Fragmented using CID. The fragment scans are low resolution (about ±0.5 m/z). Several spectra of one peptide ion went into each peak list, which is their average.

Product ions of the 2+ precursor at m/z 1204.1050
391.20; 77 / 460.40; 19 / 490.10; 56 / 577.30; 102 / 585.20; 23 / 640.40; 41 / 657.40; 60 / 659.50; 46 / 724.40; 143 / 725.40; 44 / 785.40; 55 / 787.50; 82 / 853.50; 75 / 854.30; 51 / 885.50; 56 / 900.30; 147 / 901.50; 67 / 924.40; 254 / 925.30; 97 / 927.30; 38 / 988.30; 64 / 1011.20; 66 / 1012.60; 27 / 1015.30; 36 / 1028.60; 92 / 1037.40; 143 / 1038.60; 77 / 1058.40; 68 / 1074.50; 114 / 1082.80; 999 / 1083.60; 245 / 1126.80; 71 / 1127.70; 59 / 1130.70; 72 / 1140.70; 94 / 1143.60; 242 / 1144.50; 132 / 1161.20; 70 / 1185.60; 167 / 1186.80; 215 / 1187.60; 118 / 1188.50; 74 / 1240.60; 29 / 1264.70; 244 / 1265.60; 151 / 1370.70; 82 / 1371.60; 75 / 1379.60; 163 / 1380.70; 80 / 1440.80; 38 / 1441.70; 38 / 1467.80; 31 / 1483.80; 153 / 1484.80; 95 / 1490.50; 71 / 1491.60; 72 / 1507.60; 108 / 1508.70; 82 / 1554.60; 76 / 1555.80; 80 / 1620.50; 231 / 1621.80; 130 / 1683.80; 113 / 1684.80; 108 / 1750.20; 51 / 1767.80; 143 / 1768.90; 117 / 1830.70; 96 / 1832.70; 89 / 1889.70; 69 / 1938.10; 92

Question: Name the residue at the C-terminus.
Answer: Lysine, i.e. K.

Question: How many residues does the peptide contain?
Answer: Residue count: 21.

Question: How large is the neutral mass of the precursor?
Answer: Applying (m/z − 1.00728) × 2 yields 2406.195 Da.

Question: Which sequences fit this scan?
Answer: KDPEGLFLQDNIIAEFSVDEK
Confidence in the match: 0.99

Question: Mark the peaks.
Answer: y3 (391.20), y4 (490.10), y5 (577.30), y6 (724.40), y7 (853.50), y8 (924.40), y9 (1037.40), y11 (1264.70), y12 (1379.60), y13 (1507.60), y14 (1620.50), y15 (1767.80), y17 (1938.10), y19²⁺ (1082.80), b6 (640.40), b7 (787.50), b8 (900.30), b9 (1028.60), b10 (1143.60), b12 (1370.70), b13 (1483.80), b14 (1554.60), b15 (1683.80), b16 (1830.70), y13-NH3 (1490.50), b11-NH3 (1240.60), y6 M+1 (725.40), y8 M+1 (925.30), y9 M+1 (1038.60), b10 M+1 (1144.50), y11 M+1 (1265.60), b12 M+1 (1371.60), y12 M+1 (1380.70), b13 M+1 (1484.80), y13-NH3 M+1 (1491.60), y13 M+1 (1508.70), b15 M+1 (1684.80), y15 M+1 (1768.90)

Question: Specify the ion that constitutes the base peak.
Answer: Assignment for m/z 1082.80: y19²⁺, i.e. the last 19 residues (PEGLFLQDNIIAEFSVDEK), charge 2+.

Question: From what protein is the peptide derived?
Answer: Retinol-binding protein 4 (Rbp4, P04916), residues 48 to 68.